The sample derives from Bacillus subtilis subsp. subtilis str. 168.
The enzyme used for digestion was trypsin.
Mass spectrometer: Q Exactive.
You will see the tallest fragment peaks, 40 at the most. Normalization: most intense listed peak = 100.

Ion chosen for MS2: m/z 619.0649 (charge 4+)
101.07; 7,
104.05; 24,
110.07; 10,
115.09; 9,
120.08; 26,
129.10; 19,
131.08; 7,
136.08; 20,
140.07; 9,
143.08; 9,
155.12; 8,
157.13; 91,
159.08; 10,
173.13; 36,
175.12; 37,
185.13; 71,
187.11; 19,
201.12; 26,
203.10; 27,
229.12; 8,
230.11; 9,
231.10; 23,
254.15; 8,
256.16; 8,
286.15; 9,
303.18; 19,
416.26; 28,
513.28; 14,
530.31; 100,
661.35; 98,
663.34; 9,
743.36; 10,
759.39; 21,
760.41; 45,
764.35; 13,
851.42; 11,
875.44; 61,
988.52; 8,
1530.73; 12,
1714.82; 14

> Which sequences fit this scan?
1) LAASLEEHVKEYDIDVMNLQR - almost certain, 99%

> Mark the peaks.
101.07 -> Q immonium; 104.05 -> M immonium; 110.07 -> H immonium; 115.09 -> int(AA-28); 131.08 -> int(AS-28); 136.08 -> Y immonium; 143.08 -> int(AA); 157.13 -> a2; 159.08 -> int(AS); 173.13 -> int(SL-28); 175.12 -> y1; 185.13 -> b2; 201.12 -> int(SL); 229.12 -> int(DI); 230.11 -> int(AAS); 256.16 -> b3; 286.15 -> y2-17; 303.18 -> y2; 416.26 -> y3; 513.28 -> y4-17; 530.31 -> y4; 661.35 -> y5; 743.36 -> b13(2+); 760.41 -> y6; 851.42 -> b8; 875.44 -> y7; 988.52 -> y8

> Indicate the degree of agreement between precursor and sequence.
Using the theoretical m/z of 619.0652, one obtains an error of -0.6 ppm.

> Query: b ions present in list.
b2, b3, b8 and b13.

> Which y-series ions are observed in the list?
y1, y2, y3, y4, y5, y6, y7 and y8.